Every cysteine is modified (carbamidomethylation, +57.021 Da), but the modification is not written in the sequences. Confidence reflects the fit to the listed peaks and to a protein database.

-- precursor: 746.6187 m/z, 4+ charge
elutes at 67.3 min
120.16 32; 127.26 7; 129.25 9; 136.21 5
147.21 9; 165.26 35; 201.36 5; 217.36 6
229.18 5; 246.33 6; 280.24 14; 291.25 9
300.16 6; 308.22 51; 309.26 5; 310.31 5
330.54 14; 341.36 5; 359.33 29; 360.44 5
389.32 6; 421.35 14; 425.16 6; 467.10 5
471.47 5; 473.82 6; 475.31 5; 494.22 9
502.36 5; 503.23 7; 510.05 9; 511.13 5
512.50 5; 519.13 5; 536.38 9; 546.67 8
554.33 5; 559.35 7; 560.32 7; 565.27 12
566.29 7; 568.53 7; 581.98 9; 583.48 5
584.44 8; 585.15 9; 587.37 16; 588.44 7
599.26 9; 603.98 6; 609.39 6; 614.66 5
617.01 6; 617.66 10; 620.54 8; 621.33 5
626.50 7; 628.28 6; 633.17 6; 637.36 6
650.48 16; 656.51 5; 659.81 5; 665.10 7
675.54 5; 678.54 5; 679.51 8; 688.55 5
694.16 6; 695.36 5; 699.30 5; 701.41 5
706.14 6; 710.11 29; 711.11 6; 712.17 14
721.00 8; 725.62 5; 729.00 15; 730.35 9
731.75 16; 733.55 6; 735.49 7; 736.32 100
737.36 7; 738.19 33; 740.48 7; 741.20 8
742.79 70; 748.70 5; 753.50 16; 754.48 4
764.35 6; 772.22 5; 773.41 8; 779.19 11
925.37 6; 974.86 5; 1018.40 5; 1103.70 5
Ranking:
- FCLDNGAK[Carbamyl]SVVLMSHLGRPDGVPMPDK	fair
Identified fragments: 120.16 (imm. F) | 129.25 (y(1)-H2O) | 147.21 (y(1)) | 280.24 (a(2)) | 291.25 (b(2)-NH3) | 308.22 (b(2)) | 359.33 (y(3)) | 360.44 (y(3) M+1) | 421.35 (b(3)) | 536.38 (b(4)) | 585.15 (y(11)(2+)) | 587.37 (y(5)) | 588.44 (y(5) M+1) | 650.48 (b(5) or y(18)(3+)) | 679.51 (y(19)(3+) or a(6)) | 710.11 (y(13)(2+)) | 736.32 (y(20)(3+)) | 753.50 (y(14)(2+)) | 779.19 (y(22)(3+)) | 1103.70 (y(20)(2+))

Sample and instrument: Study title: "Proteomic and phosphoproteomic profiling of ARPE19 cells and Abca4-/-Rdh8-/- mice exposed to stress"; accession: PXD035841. Species listed for the study: Homo sapiens and Mus musculus. Conditions of this sample: genotype: Abca4-/-Rdh8-/- double knockout; material: retina. Cleavage enzyme: trypsin. Spectra were acquired by HCD fragmentation; the instrument was Orbitrap Fusion Lumos. MS2 resolution: low (0.5 m/z tolerance).